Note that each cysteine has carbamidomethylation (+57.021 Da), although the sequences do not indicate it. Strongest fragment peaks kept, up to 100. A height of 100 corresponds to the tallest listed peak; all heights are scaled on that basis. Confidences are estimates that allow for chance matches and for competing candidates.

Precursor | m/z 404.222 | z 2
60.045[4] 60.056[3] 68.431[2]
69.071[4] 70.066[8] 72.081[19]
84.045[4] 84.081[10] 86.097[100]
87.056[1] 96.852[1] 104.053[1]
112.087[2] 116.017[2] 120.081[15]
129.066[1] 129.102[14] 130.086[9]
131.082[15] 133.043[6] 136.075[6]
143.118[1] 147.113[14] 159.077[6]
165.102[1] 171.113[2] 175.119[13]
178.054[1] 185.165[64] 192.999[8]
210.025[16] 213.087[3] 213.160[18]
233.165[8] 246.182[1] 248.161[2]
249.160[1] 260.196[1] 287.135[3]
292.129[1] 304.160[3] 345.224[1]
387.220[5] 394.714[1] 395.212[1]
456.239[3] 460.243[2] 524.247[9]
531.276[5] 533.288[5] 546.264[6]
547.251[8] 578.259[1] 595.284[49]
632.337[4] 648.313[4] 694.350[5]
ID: IVAGYER (0.98)
Formula: C36H58N10O11
Matched intensity: 60%
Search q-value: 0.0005
Assignments:
  72.081 immonium V
  84.045 immonium E-H2O
  86.097 immonium L/I
  112.087 immonium R-NH3
  129.066 AG internal
  136.075 immonium Y
  143.118 VA-CO internal
  171.113 VA internal
  175.119 y1+
  185.165 a2+
  213.160 b2+
  287.135 y2-NH3+
  292.129 AGY internal
  304.160 y2+
  395.212 prec-H2O++
  524.247 y4+
  578.259 y5-NH3+
  595.284 y5+
  694.350 y6+

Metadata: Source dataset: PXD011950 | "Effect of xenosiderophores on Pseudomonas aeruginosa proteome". Sampled organism(s): Pseudomonas aeruginosa PAO1. Recorded for this sample: strain: PAO1; material: cell lysate; medium: iron-starvation medium. The proteins were cleaved with trypsin. Tandem mass spectra were obtained on Q Exactive.